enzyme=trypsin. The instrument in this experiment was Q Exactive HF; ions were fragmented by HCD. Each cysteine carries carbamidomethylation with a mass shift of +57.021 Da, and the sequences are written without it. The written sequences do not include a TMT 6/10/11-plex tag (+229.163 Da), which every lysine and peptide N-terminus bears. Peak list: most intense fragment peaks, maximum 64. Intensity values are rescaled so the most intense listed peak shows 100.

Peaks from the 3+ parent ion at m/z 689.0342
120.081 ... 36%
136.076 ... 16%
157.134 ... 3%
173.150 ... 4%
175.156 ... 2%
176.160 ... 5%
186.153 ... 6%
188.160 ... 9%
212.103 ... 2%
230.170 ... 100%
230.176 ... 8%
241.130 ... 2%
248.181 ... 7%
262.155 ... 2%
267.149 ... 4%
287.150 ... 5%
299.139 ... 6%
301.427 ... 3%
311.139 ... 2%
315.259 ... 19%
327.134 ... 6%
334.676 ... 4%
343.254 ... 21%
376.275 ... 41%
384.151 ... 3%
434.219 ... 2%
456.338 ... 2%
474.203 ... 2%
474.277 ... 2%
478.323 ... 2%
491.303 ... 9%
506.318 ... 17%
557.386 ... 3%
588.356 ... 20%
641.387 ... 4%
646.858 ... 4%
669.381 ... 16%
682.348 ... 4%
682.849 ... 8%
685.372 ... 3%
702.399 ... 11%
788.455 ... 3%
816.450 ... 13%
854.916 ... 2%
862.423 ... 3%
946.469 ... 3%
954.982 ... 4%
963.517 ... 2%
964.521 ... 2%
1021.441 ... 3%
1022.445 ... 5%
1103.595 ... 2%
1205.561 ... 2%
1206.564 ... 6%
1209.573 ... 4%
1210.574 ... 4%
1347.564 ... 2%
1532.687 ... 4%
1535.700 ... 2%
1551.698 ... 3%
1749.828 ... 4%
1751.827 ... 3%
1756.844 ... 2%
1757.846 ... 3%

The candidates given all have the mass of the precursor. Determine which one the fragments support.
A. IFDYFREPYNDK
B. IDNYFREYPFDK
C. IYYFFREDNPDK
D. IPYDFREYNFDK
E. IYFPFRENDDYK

Best fit: C
Matched fragment ions of the b and y series: 3 for A, 3 for B, 11 for C, 3 for D and 3 for E.

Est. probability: 99%
Peak labels:
tag ion	230.170
y1	376.275
Imm-F	120.081
b1	343.254
y3	588.356
a1	315.259
b2	506.318
b3	669.381
Imm-Y	136.076
b4	816.450
y4	702.399
y2	491.303
int(YY)	327.134
int(YY-28)	299.139
b8^2+	682.348
a3	641.387
a4	788.455
y4-17	685.372
y6	946.469
int(NP)	212.103
a2	478.323
int(YYF)	474.203
int(YF)	311.139
b5 iso1	964.521
y2-17	474.277
b5	963.517